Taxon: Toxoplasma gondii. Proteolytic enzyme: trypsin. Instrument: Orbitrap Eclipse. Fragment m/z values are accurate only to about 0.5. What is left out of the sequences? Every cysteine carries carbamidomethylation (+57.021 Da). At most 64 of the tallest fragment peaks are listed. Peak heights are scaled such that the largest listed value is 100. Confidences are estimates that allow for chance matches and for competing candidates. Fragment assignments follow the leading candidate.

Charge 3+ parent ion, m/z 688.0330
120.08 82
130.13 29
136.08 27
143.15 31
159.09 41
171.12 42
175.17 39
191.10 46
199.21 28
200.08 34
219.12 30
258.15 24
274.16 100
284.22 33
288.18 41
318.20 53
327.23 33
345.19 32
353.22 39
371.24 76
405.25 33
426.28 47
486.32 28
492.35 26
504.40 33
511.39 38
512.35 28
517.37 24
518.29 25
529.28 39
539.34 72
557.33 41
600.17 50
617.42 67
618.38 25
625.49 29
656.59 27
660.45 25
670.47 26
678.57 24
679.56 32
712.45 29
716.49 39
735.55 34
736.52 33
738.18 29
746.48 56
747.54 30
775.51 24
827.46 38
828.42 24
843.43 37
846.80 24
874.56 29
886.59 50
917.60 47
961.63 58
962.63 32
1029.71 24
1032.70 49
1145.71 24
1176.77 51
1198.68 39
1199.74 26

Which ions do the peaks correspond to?
175.17: y1+ +R; 288.18: y2+ +L; 504.40: y4+ +SE; 617.42: y5+ +L; 746.48: y6+ +E; 874.56: y7+ +Q; 961.63: y8+ +S; 1032.70: y9+ +A; 1145.71: y10+ +L; 846.80: y15++; 143.15: b2+ +AA; 917.60: b9+; 486.32: y4-H2O+; 136.08: imm(Y); 618.38: y5+ isotope; 747.54: y6+ isotope; 962.63: y8+ isotope

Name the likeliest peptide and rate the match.
AALNPTSYVLASQELSELR
Estimated probability: 0.99